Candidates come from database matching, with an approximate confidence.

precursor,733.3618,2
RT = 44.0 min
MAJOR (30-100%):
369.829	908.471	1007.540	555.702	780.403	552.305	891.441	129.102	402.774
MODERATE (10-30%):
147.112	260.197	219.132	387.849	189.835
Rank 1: AGSNEVQLDYELK (prob. 0.99)
PTMs: none | Formula: C63H100N16O24 | Precursor error: -0.4 ppm | Share of listed intensity explained: 57% | Cleavages seen: 6 of 12 | Organism: Saccharomyces cerevisiae | Order not fixed by the main ion series: A1-E5, L8-D9, Y10-E11
Peak assignments:
y1-H2O: 129.102
y1: 147.112
y2: 260.197
y4: 552.305
y6: 780.403
y7-NH3: 891.441
y7: 908.471
y8: 1007.540

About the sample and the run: The material is from Saccharomyces cerevisiae. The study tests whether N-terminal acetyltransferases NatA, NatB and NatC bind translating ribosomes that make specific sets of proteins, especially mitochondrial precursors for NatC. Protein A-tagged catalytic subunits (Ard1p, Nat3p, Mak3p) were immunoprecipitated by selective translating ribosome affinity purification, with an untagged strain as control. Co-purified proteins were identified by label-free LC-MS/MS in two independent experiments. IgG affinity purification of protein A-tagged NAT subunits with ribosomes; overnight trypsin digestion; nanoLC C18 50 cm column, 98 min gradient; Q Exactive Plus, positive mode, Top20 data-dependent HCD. The sample: strain: BY4741; material: cells; genotype: NAT3-protein A tagged; treatment: bait Nat3p (NatB); extract: IgG affinity purification of translating ribosomes (sel-TRAP). Enzyme: trypsin. These are HCD spectra.